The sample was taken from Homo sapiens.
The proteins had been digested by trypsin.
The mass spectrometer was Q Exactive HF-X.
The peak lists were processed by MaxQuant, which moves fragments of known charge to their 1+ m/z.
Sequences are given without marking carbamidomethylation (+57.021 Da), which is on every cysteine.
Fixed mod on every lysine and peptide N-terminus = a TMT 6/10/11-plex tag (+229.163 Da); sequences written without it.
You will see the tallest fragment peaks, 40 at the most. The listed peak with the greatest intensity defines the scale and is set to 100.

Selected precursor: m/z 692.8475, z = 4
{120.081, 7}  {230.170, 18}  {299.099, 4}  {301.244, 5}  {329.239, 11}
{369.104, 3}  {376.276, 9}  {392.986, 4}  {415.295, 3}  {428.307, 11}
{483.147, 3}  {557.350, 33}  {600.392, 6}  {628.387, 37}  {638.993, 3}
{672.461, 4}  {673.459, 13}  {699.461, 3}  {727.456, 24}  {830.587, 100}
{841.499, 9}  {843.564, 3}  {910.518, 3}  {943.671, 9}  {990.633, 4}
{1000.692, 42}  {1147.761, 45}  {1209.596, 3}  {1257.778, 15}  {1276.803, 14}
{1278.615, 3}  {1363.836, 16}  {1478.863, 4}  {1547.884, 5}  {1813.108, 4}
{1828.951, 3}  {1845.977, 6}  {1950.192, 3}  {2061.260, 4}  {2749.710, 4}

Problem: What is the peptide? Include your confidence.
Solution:
- VVEAVNS[+79.9663]DS[+79.9663]DSEFGIPKK (0.95)

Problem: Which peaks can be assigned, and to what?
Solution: 376.276 is y1, 830.587 is y3, 943.671 is y4, 1000.692 is y5, 1147.761 is y6, 1276.803 is y7, 1363.836 is y8, 1478.863 is y9, 329.239 is b1, 428.307 is b2, 557.350 is b3, 628.387 is b4, 727.456 is b5, 841.499 is b6, 1547.884 is y10-H3PO4, 910.518 is b7-H3PO4, 301.244 is a1, 600.392 is a4, 699.461 is a5, 120.081 is immonium F, 230.170 is intact tag